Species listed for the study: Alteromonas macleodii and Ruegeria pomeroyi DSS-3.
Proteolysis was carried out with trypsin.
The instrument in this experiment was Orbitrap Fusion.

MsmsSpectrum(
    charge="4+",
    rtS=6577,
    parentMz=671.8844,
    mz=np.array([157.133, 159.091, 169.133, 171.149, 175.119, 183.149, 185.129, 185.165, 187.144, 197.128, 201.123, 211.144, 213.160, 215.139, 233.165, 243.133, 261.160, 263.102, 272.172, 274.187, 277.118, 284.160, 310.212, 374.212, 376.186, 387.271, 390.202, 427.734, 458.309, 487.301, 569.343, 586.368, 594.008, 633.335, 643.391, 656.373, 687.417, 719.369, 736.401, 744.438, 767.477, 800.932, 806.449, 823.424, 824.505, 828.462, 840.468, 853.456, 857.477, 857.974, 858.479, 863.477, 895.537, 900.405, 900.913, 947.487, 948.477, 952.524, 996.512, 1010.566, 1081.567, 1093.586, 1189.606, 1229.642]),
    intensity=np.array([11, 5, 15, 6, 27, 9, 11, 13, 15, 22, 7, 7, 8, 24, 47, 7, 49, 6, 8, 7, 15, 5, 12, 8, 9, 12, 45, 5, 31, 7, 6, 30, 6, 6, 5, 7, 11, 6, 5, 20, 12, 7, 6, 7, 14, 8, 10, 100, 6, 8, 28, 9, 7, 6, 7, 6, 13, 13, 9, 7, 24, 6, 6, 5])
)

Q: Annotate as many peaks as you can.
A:
y1 +R 175.119
y2 +V 274.187
y3 +L 387.271
y4 +A 458.309
y5 +Q 586.368
y6 +T 687.417
y7 +G 744.438
y8 +N 858.479
b2 +LT 215.139
b8 947.487
b10 +LE 1189.606
b14^2 800.932
b15^2 +L 857.477
y5-NH3 569.343
y8-H2O 840.468
b2-H2O 197.128
b3-H2O 310.212
a2 187.144
SPV internal 284.160
FDL internal 376.186
b15^2 13C 857.974

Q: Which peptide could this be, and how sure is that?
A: {"LTLNDKFDLEKSPVLLNGTQALVR": "90%"}

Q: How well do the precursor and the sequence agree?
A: Error in ppm: +6.6 (calculated m/z 671.8800).